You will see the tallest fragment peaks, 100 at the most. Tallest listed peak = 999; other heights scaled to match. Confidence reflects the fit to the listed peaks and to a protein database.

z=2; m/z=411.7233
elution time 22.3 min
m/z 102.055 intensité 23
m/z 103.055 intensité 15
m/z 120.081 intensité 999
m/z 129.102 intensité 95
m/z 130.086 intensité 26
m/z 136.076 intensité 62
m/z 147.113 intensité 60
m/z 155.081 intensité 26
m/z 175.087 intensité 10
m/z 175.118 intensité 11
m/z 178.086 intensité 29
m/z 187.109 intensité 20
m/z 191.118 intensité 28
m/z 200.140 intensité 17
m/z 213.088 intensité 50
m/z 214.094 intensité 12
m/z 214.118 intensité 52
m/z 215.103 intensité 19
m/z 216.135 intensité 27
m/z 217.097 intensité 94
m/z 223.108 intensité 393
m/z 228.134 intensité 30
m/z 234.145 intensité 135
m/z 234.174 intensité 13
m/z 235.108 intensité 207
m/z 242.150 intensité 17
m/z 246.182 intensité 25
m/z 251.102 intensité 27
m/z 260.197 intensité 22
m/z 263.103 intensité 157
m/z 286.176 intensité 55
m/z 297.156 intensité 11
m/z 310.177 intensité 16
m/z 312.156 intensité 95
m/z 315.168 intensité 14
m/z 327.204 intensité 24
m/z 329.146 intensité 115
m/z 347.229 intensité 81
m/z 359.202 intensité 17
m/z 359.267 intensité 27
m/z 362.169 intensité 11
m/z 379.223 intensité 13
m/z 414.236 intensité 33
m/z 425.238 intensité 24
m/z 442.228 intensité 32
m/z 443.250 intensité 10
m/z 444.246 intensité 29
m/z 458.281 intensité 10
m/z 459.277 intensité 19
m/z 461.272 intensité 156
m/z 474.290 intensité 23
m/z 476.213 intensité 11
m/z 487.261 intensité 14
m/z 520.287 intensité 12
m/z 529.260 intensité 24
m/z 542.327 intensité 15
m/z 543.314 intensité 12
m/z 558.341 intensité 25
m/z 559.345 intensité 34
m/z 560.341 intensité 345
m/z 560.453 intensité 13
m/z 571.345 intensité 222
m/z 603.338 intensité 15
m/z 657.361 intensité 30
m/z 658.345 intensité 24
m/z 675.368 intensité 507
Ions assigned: y1 at 147.113, y2 at 234.145, y3 at 347.229, y4 at 461.272, y5 at 560.341, y6 at 675.368, b2 at 263.103, b3 at 362.169, b4 at 476.213, y1-H2O at 129.102, y1-NH3 at 130.086, y2-H2O at 216.135, y4-NH3 at 444.246, y5-H2O at 542.327, y5-NH3 at 543.314, y6-H2O at 657.361, y6-NH3 at 658.345, a2 at 235.108, internal-DV-CO at 187.109, internal-NL-CO at 200.140, internal-VN at 214.118, internal-DV at 215.103, internal-NL at 228.134, internal-NLS-H2O at 297.156, internal-NLS at 315.168, internal-VNL at 327.204, internal-DVN at 329.146, internal-VNLS at 414.236, internal-DVNL at 442.228, imm(F) at 120.081
Proposed sequence: FDVNLSK
Probability: 0.99
Modifications: none; Molecular formula: C37H59N9O12; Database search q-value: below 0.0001; Source protein: Large ribosomal subunit protein bL28 (rpmB, F0R9J4); Residues: 29-35; Organism: Cellulophaga lytica; Measured neutral mass: 821.432 Da; Residues whose order the peaks leave open: none

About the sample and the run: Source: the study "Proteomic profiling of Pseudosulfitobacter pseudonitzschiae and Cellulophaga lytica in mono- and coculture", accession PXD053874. The study covers Cellulophaga lytica and Pseudosulfitobacter pseudonitzschiae. Conditions of this sample: material: cells from agar colonies; medium: RMAR agar (1.2% agar). Cleavage enzyme: trypsin. Recorded with HCD fragmentation (instrument: Orbitrap Exploris 480).